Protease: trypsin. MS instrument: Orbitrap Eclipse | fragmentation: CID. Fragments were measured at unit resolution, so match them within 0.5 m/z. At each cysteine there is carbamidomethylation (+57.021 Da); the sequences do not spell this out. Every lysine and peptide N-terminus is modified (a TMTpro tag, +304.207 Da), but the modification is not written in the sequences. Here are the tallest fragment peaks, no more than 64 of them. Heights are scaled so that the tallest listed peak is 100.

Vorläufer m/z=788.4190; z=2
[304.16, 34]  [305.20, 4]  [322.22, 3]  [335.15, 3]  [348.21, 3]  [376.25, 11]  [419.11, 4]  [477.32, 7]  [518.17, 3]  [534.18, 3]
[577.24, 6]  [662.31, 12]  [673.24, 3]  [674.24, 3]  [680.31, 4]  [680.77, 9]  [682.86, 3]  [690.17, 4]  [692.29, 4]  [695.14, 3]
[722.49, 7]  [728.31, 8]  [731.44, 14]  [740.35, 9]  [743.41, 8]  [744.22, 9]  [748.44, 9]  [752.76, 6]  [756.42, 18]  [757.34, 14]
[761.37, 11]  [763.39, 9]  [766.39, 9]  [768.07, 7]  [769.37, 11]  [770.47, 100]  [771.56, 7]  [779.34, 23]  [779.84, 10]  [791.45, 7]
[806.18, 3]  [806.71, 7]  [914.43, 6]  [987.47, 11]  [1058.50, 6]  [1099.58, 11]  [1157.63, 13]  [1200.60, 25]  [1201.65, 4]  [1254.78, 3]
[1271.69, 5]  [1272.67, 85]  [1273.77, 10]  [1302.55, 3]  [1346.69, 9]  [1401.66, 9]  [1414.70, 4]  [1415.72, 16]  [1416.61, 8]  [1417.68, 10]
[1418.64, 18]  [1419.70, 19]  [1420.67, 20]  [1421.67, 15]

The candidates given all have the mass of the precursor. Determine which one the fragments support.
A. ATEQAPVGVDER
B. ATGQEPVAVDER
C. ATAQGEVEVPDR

B: ATGQEPVAVDER.

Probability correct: 99%
Annotated peaks:
- y2, 304.16
- y3, 419.11
- y4, 518.17
- y8, 914.43
- y10, 1099.58
- y11, 1200.60
- b1, 376.25
- b2, 477.32
- b3, 534.18
- b4, 662.31
- b5, 791.45
- b7, 987.47
- b8, 1058.50
- b9, 1157.63
- b10, 1272.67
- b11, 1401.66
- b10-H2O, 1254.78
- a1, 348.21
- a5, 763.39
- p-H2O^2, 779.34
- y11 13C, 1201.65
- b10 13C, 1273.77